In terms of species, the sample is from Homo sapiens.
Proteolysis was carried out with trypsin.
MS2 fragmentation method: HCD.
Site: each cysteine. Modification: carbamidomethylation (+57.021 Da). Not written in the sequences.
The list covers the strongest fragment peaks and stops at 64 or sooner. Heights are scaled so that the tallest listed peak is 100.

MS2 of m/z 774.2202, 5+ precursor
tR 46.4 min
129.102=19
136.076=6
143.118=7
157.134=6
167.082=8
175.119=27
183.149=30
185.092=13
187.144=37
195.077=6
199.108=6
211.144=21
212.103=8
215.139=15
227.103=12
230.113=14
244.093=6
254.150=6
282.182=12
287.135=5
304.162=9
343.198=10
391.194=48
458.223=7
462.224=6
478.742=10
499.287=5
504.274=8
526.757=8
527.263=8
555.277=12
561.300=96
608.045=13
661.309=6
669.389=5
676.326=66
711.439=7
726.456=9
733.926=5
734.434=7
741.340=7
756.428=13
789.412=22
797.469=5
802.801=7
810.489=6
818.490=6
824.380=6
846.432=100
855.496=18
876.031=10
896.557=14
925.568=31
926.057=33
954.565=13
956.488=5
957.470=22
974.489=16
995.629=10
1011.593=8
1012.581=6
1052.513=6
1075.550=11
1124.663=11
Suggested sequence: TIQDKGIVVGIKVDKGVVPLAGTDGETTTQGLDGLSER
Conf.: 99%
Mods: none
Molecular formula: C166H284N46O59
Precursor mass error: +0.2 ppm
Matched intensity: 74%
Bond coverage: 21 of 37
Species: Homo sapiens
Residues the ladder does not order: T1-I2, K5-I7, K12-D14, K15-V17, P19-T28
Interpreted peaks:
129.102=19 ?
136.076=6 ?
143.118=7 ?
157.134=6 ?
167.082=8 ?
175.119=27 y1
183.149=30 int. PL-CO
185.092=13 ?
187.144=37 a2
195.077=6 ?
199.108=6 ?
211.144=21 int. PL
212.103=8 int. TQ-H2O
215.139=15 b2
227.103=12 ?
230.113=14 int. TQ
244.093=6 int. QD
254.150=6 ?
282.182=12 int. PLA
287.135=5 y2-NH3
304.162=9 y2
343.198=10 b3
391.194=48 y3
458.223=7 b4
462.224=6 ?
478.742=10 y9-H2O^2
499.287=5 ?
504.274=8 y4
526.757=8 ?
527.263=8 ?
555.277=12 int. PLAGTD
561.300=96 y5
608.045=13 ?
661.309=6 ?
669.389=5 ?
676.326=66 y6
711.439=7 ?
726.456=9 ?
733.926=5 b14^2
734.434=7 b14^2 iso1
741.340=7 ?
756.428=13 b7
789.412=22 y7
797.469=5 ?
802.801=7 ?
810.489=6 ?
818.490=6 ?
824.380=6 ?
846.432=100 y8
855.496=18 b8
876.031=10 b17^2
896.557=14 ?
925.568=31 b18^2
926.057=33 ?
954.565=13 b9
956.488=5 y9-H2O
957.470=22 y9-NH3
974.489=16 y9
995.629=10 ?
1011.593=8 b10
1012.581=6 ?
1052.513=6 ?
1075.550=11 y10
1124.663=11 b11